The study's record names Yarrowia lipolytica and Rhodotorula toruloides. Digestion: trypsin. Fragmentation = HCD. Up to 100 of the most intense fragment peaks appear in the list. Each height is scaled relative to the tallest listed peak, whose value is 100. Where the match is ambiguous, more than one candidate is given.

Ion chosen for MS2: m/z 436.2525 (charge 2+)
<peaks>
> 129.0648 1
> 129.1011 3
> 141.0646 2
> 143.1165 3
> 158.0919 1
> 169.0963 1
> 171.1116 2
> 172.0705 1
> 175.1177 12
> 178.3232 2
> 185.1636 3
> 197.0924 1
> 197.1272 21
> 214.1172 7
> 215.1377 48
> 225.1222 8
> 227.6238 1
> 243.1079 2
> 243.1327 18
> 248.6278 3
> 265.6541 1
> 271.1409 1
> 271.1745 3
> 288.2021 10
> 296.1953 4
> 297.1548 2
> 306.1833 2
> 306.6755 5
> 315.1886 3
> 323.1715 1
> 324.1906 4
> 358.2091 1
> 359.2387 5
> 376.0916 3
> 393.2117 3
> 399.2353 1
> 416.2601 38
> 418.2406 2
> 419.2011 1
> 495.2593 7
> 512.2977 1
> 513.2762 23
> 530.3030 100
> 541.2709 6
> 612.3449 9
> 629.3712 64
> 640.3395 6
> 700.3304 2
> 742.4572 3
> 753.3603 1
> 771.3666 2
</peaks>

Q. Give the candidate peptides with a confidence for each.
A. ELVNGALR
Probability: 99%

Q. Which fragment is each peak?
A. 129.0648 [internal GA] | 158.0919 [y1-17] | 172.0705 [internal NG] | 175.1177 [y1] | 214.1172 [internal VN] | 215.1377 [a2] | 225.1222 [b2-18] | 243.1079 [internal NGA] | 243.1327 [b2] | 265.6541 [y5(2+)] | 271.1409 [internal VNG] | 271.1745 [y2-17] | 288.2021 [y2] | 306.6755 [y6-17(2+)] | 315.1886 [y6(2+)] | 324.1906 [b3-18] | 359.2387 [y3] | 399.2353 [y4-17] | 416.2601 [y4] | 495.2593 [b5-18] | 530.3030 [y5] | 612.3449 [y6-17] | 629.3712 [y6] | 742.4572 [y7]

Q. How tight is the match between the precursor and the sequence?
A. The computed m/z is 436.2534; the error is therefore -2.1 ppm.

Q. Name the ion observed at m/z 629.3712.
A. At m/z 629.3712: y6, corresponding to the last 6 residues (VNGALR), charge 1+.

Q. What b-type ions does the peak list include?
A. b2.

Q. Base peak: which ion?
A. At m/z 530.3030: y5, corresponding to the last 5 residues (NGALR), charge 1+.